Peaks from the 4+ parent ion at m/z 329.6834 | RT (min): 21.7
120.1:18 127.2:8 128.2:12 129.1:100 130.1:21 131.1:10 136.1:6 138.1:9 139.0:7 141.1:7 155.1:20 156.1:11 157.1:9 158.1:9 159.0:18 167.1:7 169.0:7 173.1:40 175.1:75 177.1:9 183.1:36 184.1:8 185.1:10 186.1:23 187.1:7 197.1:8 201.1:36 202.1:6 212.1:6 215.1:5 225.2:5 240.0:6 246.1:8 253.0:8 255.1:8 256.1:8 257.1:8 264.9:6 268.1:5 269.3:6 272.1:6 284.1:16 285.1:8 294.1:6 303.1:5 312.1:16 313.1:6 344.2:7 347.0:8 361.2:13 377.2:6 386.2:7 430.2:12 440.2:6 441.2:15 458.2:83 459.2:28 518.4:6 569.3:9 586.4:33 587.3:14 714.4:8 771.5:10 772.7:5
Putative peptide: AEVTGSGKKPWR, 99%
Modified residues: none; Chemical formula: C58H94N18O17; Precursor error: +0.0 ppm; Matched intensity: 44%; Bonds covered: 6 of 11; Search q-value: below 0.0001; Protein match: Large ribosomal subunit protein uL4 (rplD, P60725); Residues: 50-61; Neutral mass: 1314.704 Da
Fragment matches:
ion	m/z
y1	175.1
y2	361.2
y4	586.4
y5	714.4
y6	771.5
y6^2+	386.2
b2	201.1
y1-NH3	158.1
y2-NH3	344.2
b2-H2O	183.1
a2	173.1
a3	272.1
y3-NH3 or b5-NH3	441.2
y3 or b5	458.2
W immonium	159.0
y4 isotope	587.3
y6 isotope	772.7

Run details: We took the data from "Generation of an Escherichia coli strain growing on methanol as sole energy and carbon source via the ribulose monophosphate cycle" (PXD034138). The sample material stems from Escherichia coli. Sample details: material: cells. The sample was digested using trypsin. Instrument for these spectra: Orbitrap Fusion Lumos. Fragments were measured at unit resolution, so match them within 0.5 m/z.